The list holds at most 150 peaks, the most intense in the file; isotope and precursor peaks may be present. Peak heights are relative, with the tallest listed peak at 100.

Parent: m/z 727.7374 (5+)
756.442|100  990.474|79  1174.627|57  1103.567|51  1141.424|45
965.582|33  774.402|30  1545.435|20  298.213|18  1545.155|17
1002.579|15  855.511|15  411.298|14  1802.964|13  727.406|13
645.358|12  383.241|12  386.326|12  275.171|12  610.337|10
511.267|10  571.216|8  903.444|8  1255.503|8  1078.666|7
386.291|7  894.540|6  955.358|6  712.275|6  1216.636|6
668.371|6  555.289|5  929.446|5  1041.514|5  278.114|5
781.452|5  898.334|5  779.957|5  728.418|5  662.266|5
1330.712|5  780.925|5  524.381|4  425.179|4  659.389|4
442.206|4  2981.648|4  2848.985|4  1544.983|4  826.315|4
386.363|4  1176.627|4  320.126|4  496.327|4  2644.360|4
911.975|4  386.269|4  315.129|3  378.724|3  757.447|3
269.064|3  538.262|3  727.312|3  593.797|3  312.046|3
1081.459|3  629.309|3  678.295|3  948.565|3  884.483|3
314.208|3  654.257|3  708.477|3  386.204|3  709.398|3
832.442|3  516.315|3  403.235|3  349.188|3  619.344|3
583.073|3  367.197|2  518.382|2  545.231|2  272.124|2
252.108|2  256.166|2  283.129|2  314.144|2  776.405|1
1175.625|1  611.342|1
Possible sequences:
1. NEADC[Carbamidomethyl]HVEADISANDDGSALGYGVGDFVPYLHVK (0.90)
Formula: C157H232N42O56S
Mass error: +5.2 ppm
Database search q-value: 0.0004
Source protein: 34 kDa membrane antigen (tpd, A0A0B7H054)
Protein positions: 89-122
What each peak is: y6 at 756.442 | y10 at 1174.627 | b10 at 1141.424 | y8 at 1002.579 | y7 at 855.511 | y3 at 383.241 | internal PYLHV at 610.337 | internal PYLH at 511.267 | b10^2+ at 571.216 | b8 at 955.358 | internal GYG at 278.114 | b12-H2O^2+ at 662.266 | y12 at 1330.712 | y5 at 659.389 | b7 at 826.315 | internal GDF at 320.126 | y4 at 496.327 | b3 at 315.129 | y6^2+ at 378.724 | y6 13C at 757.447 | internal ISAN at 386.204 | y15^2+ at 832.442 | internal VGD at 272.124 | y10 13C at 1175.625 | internal PYLHV 13C at 611.342

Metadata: Recorded for this sample: organism: Treponema phagedenis; material: cell pellet. Protease for the digest: trypsin. Instrument | Q Exactive.